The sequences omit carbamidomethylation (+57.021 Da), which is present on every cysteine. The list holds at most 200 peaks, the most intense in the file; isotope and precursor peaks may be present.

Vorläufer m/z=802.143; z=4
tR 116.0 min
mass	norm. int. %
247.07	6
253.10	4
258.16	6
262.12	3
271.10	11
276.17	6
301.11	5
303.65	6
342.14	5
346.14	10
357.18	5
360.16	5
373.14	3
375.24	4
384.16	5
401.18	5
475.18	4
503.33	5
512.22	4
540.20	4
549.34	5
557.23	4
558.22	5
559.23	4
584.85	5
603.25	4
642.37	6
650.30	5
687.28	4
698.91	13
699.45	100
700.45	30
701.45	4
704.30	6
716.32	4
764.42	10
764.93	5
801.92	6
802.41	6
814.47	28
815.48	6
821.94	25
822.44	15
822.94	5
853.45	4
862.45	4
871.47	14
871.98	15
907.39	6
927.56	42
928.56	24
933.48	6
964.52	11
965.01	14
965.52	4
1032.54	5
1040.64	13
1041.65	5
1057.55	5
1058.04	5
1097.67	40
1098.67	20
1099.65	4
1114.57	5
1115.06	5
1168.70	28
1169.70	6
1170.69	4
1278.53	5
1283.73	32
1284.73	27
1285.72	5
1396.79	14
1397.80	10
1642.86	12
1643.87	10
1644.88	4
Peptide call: NSSAGTGFNAANGEWVDMIDAGIIDPVKVTR
Estimated probability: 0.99
Other candidates: nothing close
Mods: none
Monoisotopic mass: 3204.5510 Da
Share of listed intensity explained: 88%
Bonds covered: 19 of 30
Protein match: Chaperonin GroEL (groEL, Q8CWW6)
Protein's organism: Streptococcus mutans
What each peak is: 276.17 [y2] | 375.24 [y3] | 503.33 [y4] | 699.45 [y6] | 814.47 [y7] | 927.56 [y8] | 1040.64 [y9] | 1097.67 [y10] | 549.34 [y10++] | 1168.70 [y11] | 584.85 [y11++] | 1283.73 [y12] | 642.37 [y12++] | 1396.79 [y13] | 698.91 [y13++] | 764.42 [y14++] | 1642.86 [y15] | 821.94 [y15++] | 871.47 [y16++] | 964.52 [y17++] | 1057.55 [y19++] | 1114.57 [y20++] | 360.16 [b4] | 907.39 [b10] | 1278.53 [b14] | 258.16 [y2-H2O] | 271.10 [b3-H2O] | 342.14 [b4-H2O] | 557.23 [b7-H2O] | 558.22 [b7-NH3] | 704.30 [b8-H2O] | 247.07 [internal DM] | 262.12 [internal FN] | 301.11 [internal NGE] | 346.14 [internal VDM] | 357.18 [internal IDAG] | 559.23 [b7-NH3 isotope] | 700.45 [y6 isotope] | 815.48 [y7 isotope] | 822.44 [y15++ isotope] | 822.94 [y15++ 2nd isotope] | 871.98 [y16++ isotope] | 928.56 [y8 isotope] | 965.01 [y17++ isotope] | 965.52 [y17++ 2nd isotope] | 1041.65 [y9 isotope] | 1058.04 [y19++ isotope] | 1098.67 [y10 isotope] | 1115.06 [y20++ isotope] | 1169.70 [y11 isotope] | 1284.73 [y12 isotope] | 1285.72 [y12 2nd isotope] | 1397.80 [y13 isotope] | 1643.87 [y15 isotope] | 1644.88 [y15 2nd isotope]

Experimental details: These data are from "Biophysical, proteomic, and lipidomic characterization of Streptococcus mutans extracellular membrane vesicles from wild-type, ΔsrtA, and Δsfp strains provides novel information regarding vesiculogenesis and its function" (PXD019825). Sample organism: Streptococcus mutans serotype C. Experimental condition: material: cytoplasmic membrane; medium: Terleckyj defined medium; genotype: sfp deletion. The enzyme used for digestion was trypsin. MS instrument: Q Exactive HF.